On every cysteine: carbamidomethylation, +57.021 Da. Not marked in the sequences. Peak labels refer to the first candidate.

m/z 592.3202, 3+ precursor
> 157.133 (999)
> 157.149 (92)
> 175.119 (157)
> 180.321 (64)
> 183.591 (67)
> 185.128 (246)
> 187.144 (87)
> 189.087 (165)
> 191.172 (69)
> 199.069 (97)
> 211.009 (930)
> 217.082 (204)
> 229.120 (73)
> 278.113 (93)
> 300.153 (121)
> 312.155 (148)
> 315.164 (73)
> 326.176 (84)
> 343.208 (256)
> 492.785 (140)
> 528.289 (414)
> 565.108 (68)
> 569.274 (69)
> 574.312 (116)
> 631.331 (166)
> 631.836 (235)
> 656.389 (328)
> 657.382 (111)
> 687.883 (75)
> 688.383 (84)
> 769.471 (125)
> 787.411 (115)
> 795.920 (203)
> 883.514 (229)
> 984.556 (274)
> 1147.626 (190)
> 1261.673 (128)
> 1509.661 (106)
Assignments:
m/z 157.133: a2
m/z 175.119: y1
m/z 185.128: b2
m/z 189.087: internal DT-CO
m/z 217.082: internal DT
m/z 229.120: internal LD
m/z 278.113: internal NY
m/z 300.153: b3
m/z 326.176: y3-NH3
m/z 343.208: y3
m/z 492.785: y9(2+)
m/z 528.289: y5
m/z 574.312: y10(2+)
m/z 631.331: y11(2+)
m/z 631.836: y11(2+) iso1
m/z 656.389: y6
m/z 687.883: y12(2+)
m/z 688.383: y12(2+) iso1
m/z 769.471: y7
m/z 787.411: y14-NH3(2+)
m/z 795.920: y14(2+)
m/z 883.514: y8
m/z 984.556: y9
m/z 1147.626: y10
m/z 1261.673: y11
Potential peptides:
#1 ALDTLNYTNIKGQPAR [0.99]
Modifications: none; Formula: C77H127N23O25; Monoisotopic mass: 1773.9373 Da; Mass error: +0.8 ppm; Matched intensity: 72%; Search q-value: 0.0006

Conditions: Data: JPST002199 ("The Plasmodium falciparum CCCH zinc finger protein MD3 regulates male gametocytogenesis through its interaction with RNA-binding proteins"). Sample conditions: organism: Plasmodium falciparum. Proteolysis was carried out with trypsin. Frag. method: HCD.